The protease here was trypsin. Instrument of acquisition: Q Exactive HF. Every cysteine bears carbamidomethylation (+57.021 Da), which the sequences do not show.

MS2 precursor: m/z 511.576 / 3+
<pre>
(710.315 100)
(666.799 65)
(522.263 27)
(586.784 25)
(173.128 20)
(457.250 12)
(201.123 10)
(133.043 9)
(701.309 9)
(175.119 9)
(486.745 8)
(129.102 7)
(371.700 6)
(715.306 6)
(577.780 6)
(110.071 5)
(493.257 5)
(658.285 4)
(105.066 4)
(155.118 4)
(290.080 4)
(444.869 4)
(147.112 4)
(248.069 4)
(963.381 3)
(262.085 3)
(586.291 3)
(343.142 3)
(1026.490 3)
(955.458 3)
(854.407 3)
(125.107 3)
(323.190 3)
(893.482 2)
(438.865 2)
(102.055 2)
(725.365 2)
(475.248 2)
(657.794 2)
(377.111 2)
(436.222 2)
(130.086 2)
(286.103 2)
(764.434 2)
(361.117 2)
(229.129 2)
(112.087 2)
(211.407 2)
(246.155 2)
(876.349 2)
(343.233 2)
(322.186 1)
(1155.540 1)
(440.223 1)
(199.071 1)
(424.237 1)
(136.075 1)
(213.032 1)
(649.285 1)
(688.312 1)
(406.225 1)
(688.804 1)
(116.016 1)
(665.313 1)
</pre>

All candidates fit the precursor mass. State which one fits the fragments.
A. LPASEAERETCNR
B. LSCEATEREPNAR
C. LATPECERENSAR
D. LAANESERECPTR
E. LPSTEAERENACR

B, namely LSCEATEREPNAR. Counting the matched b and y ions gives 2 for A, 13 for B, 3 for C, 4 for D and 3 for E.

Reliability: almost certain
Peak labels: 102.055 = imm E, 112.087 = imm R-NH3, 133.043 = imm C(cam), 173.128 = a2, 175.119 = y1, 201.123 = b2, 229.129 = y4^2, 246.155 = y2, 248.069 = SC internal, 262.085 = CE-CO internal, 290.080 = CE internal, 343.142 = b3-H2O, 361.117 = CEA internal, 371.700 = y6^2, 377.111 = SCE internal, 436.222 = y7^2, 440.223 = y4-NH3, 444.869 = y11^3, 457.250 = y4, 486.745 = y8^2, 522.263 = y9^2, 577.780 = y10-H2O^2, 586.291 = y5, 586.784 = y10^2, 657.794 = y11-H2O^2, 658.285 = y11-NH3^2, 666.799 = y11^2, 701.309 = y12-H2O^2, 710.315 = y12^2, 725.365 = y6-NH3, 854.407 = y7-NH3, 955.458 = y8-NH3, 1026.490 = y9-NH3, 1155.540 = y10-NH3